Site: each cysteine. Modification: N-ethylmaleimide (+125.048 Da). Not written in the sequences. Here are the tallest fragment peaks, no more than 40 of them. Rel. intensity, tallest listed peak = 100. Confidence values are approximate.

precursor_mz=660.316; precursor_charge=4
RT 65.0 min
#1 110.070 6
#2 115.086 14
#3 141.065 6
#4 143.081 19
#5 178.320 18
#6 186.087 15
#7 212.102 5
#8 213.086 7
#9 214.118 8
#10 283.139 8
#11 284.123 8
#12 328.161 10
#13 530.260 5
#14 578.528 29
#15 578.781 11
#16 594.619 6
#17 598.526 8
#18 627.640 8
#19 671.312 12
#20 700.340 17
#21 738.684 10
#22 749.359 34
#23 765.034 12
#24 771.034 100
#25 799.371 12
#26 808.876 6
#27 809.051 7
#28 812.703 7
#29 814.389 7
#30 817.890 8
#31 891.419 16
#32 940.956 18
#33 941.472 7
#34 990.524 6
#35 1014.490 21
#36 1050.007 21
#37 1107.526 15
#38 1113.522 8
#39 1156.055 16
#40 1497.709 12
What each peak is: 110.070 -> immonium H; 115.086 -> a2; 143.081 -> b2; 186.087 -> internal AN; 212.102 -> internal NP; 213.086 -> internal PD; 214.118 -> b3; 283.139 -> internal ANP; 284.123 -> internal PDA; 328.161 -> b4; 530.260 -> internal PDAFV; 594.619 -> y15^3+; 627.640 -> y16^3+; 671.312 -> y5; 700.340 -> y18^3+; 738.684 -> y19^3+; 749.359 -> y13^2+; 771.034 -> y20^3+; 799.371 -> y6; 808.876 -> y14-18^2+; 809.051 -> y21^3+; 817.890 -> y14^2+; 891.419 -> y15^2+; 940.956 -> y16^2+; 1014.490 -> y17^2+; 1050.007 -> y18^2+; 1107.526 -> y19^2+; 1113.522 -> y10; 1156.055 -> y20^2+; 1497.709 -> y13
Peptide matches:
#1 AAANPDAFVFHPTWGSGLQTEHER, probability 0.99
Modifications: none
Calculated mass: 2637.2360 Da
Cleavages seen: 13 of 23
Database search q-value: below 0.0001
Residues the ladder does not order: P12-W14, G15-L18, T20-R24

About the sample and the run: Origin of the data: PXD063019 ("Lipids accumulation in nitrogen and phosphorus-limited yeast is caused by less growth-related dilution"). Species listed for the study: Yarrowia lipolytica and Rhodotorula toruloides. Recorded for this sample: strain: IFO0880; material: cells; method: label-free data-dependent acquisition, Orbitrap Fusion Lumos. The protease here was trypsin. MS/MS fragmentation: HCD.